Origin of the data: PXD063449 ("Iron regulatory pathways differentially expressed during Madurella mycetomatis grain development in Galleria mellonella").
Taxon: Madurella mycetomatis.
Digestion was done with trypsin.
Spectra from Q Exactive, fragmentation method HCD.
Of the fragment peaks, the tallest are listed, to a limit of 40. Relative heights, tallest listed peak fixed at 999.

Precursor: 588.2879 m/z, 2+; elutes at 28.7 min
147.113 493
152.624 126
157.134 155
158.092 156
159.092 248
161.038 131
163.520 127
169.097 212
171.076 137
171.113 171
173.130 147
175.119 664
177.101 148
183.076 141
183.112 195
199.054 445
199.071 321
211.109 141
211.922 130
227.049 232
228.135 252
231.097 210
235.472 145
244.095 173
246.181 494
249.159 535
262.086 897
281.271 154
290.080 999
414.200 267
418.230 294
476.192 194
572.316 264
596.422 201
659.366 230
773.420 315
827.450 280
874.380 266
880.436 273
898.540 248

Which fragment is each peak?
147.113	y1 +K
246.181	y2 +V
418.230	y4 +GD
659.366	y6 +LQ
773.420	y7 +N
290.080	b2 +C[+57.0215]E
262.086	a2
414.200	int LQGD

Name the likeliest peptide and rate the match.
C[+57.0215]ELNLQGDVK
Reliability: near certain, 99%

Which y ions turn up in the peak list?
y1, y2, y4, y6 and y7.